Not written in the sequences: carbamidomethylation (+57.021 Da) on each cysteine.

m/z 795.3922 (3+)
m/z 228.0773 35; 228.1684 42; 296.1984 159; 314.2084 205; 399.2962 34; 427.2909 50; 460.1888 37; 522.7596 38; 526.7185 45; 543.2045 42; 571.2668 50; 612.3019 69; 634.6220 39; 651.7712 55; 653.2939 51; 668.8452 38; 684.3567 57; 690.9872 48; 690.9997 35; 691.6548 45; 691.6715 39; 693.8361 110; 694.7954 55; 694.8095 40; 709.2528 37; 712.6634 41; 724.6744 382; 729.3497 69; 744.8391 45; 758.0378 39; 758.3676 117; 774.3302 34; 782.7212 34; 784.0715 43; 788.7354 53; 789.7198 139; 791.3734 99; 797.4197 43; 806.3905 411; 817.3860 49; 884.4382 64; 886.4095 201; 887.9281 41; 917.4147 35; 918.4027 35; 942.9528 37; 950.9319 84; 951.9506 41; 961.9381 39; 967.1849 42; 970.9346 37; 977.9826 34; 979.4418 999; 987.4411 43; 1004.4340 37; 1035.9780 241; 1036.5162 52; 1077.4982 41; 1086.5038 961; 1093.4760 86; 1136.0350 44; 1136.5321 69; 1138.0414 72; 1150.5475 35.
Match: no peptide assigned
Precursor neutral mass: 2383.155 Da

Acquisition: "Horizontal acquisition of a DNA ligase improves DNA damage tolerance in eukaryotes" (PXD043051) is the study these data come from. The sample originates from Adineta vaga. Recorded for this sample: material: whole animal soluble protein extract. The proteins underwent trypsin digestion. Source instrument: timsTOF Pro.